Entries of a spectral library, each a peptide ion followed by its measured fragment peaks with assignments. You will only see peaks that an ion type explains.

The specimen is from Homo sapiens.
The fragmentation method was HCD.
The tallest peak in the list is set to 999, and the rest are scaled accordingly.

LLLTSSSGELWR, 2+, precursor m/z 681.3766
175.118 = 111 = y1
187.143 = 107 = int. LT-CO
197.129 = 28 = int. LT-H2O
199.180 = 752 = a2
215.139 = 165 = int. LT
227.175 = 817 = b2
340.258 = 46 = b3
361.199 = 33 = y2
441.306 = 35 = b4
474.281 = 85 = y3
559.288 = 72 = y10-H2O^2+
559.783 = 34 = y10-NH3^2+
603.324 = 28 = y4
660.350 = 147 = y5
747.372 = 262 = y6
834.410 = 357 = y7
921.443 = 684 = y8
1004.482 = 29 = y9-H2O
1022.490 = 999 = y9
1117.565 = 33 = y10-H2O
1135.576 = 696 = y10
ID confidence: near certain, 99%

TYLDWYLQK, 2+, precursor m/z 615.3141
101.071 = 82 = Q immonium
129.102 = 74 = y1-H2O
130.086 = 47 = y1-NH3
136.076 = 746 = Y immonium
147.113 = 90 = y1
159.092 = 66 = W immonium
201.123 = 23 = int. LD-CO
229.119 = 14 = int. LD
237.123 = 999 = a2
242.150 = 33 = int. LQ
247.108 = 21 = b2-H2O
249.160 = 458 = int. YL-CO
257.161 = 45 = y2-H2O
258.145 = 70 = y2-NH3
265.118 = 241 = b2
275.171 = 81 = y2
277.155 = 144 = int. YL
302.114 = 64 = int. DW
322.156 = 17 = int. WY-CO
350.150 = 26 = int. WY
360.192 = 50 = b3-H2O
378.203 = 34 = b3
388.255 = 94 = y3
392.182 = 14 = int. YLD
405.213 = 16 = int. YLQ
415.198 = 61 = int. LDW
463.231 = 11 = int. WYL
465.176 = 71 = int. DWY
551.319 = 73 = y4
578.262 = 54 = int. YLDW
737.399 = 108 = y5
852.426 = 166 = y6
948.480 = 13 = y7-NH3
965.510 = 241 = y7
1128.576 = 14 = y8
ID confidence: near certain, 99%

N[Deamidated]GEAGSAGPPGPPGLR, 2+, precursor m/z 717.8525
101.072 = 44 = int. AG-CO
102.055 = 164 = E immonium
127.087 = 120 = int. GP-CO
129.066 = 61 = int. AG
141.066 = 44 = int. SA-H2O
145.061 = 176 = a2
155.081 = 191 = int. GP
158.092 = 38 = y1-NH3
159.076 = 49 = int. SA
173.056 = 202 = b2
173.092 = 34 = int. EA-CO
175.119 = 212 = y1
183.077 = 60 = int. EA-H2O
187.072 = 102 = int. GE
198.087 = 81 = int. AGS-H2O
201.087 = 87 = int. EA
216.098 = 62 = int. AGS
226.119 = 67 = int. AGP
252.134 = 61 = int. GPP
258.108 = 94 = int. GEA
274.103 = 73 = a3
284.088 = 67 = b3-H2O
302.098 = 326 = b3
345.138 = 40 = a4
355.124 = 48 = b4-H2O
373.136 = 124 = b4
395.732 = 211 = y8^2+
402.163 = 36 = a5
430.156 = 38 = b5
442.278 = 65 = y4
499.177 = 76 = b6-H2O
522.304 = 92 = y5-NH3
539.329 = 174 = y5
570.213 = 38 = b7-H2O
579.325 = 35 = y6-NH3
596.352 = 158 = y6
676.382 = 45 = y7-NH3
693.404 = 392 = y7
773.432 = 146 = y8-NH3
790.457 = 779 = y8
830.454 = 80 = y9-NH3
847.478 = 999 = y9
918.516 = 457 = y10
1005.549 = 255 = y11
1044.555 = 36 = y12-H2O
1062.570 = 516 = y12
1133.608 = 141 = y13
ID confidence: near certain, 99%